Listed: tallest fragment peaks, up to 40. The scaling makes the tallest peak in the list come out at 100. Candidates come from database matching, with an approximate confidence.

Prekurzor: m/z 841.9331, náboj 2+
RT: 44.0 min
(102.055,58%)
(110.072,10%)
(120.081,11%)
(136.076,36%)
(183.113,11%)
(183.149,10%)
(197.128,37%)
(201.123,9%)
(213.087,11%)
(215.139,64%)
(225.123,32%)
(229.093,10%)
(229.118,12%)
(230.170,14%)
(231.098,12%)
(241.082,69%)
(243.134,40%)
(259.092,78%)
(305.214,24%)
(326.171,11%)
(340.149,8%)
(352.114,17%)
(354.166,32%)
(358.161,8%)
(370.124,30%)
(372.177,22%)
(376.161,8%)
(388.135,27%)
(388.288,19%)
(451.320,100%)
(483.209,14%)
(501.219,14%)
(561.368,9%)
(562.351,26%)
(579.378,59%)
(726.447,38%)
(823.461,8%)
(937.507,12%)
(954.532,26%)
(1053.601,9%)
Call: ELEEEVNNFQK(tmtpro)
Est. probability: 0.99
Calculated mass: 1681.8484 Da
Bond coverage: 8 of 10
Protein match: Septin-11 (SEPTIN11, Q9NVA2)
Taxon: Homo sapiens
Neutral mass: 1681.852 Da
Order taken from the database: E1-L2
Marked peaks:
| m/z | ion |
|---|---|
| 451.320 | y1 +K(tmtpro) |
| 579.378 | y2 +Q |
| 726.447 | y3 +F |
| 954.532 | y5 +NN |
| 1053.601 | y6 +V |
| 243.134 | b2 +EL |
| 372.177 | b3 +E |
| 501.219 | b4 +E |
| 561.368 | y2-H2O |
| 562.351 | y2-NH3 |
| 823.461 | y4-NH3 |
| 937.507 | y5-NH3 |
| 225.123 | b2-H2O |
| 354.166 | b3-H2O |
| 483.209 | b4-H2O |
| 102.055 | a1 |
| 215.139 | a2 |
| 201.123 | int(EV-CO) |
| 229.093 | int(NN) |
| 229.118 | int(EV) |
| 231.098 | int(EE-CO) |
| 241.082 | int(EE-H2O) |
| 259.092 | int(EE) |
| 340.149 | int(EEV-H2O) |
| 358.161 | int(EEV) |
| 370.124 | int(EEE-H2O) |
| 376.161 | int(NNF) |
| 388.135 | int(EEE) |
| 120.081 | imm(F) |
| 305.214 | tag ion |

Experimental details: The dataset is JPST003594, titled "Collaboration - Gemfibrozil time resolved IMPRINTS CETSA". The specimen is from Homo sapiens. Recorded for this sample: strain: PC3; fraction: 17. Enzymatic digestion was performed using trypsin. Instrument used: Q Exactive. Fragmentation used: HCD.